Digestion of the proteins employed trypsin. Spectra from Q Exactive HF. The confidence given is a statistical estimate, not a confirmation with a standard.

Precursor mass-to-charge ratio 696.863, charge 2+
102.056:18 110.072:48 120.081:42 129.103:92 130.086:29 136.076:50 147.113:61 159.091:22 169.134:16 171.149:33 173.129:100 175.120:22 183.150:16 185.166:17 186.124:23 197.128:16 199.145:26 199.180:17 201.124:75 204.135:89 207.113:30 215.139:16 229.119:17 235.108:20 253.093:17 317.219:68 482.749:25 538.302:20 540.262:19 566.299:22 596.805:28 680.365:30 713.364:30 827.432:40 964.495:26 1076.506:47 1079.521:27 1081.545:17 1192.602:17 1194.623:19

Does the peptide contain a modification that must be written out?
No.

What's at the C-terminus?
Lysine [K].

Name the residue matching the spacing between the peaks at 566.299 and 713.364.
The distance between the peaks is 147.065, which fits the residue mass of phenylalanine (F), 147.068.

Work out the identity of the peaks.
- y(1), 147.113
- y(2), 204.135
- y(3), 317.219
- y(6), 680.365
- y(7), 827.432
- y(8), 964.495
- y(8)++, 482.749
- y(9), 1079.521
- y(9)++, 540.262
- y(10), 1192.602
- y(10)++, 596.805
- b(2), 201.124
- b(5), 566.299
- b(6), 713.364
- b(9), 1076.506
- y(1)-H2O, 129.103
- y(1)-NH3, 130.086
- y(2)-H2O, 186.124
- a(2), 173.129
- a(5), 538.302
- internal-LD, 229.119
- internal-DH, 253.093
- imm H, 110.072
- imm F, 120.081

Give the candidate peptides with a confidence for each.
SLLDHFFTDLGK, 99%

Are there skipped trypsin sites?
No, none.

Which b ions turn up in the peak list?
b2, b5, b6 and b9.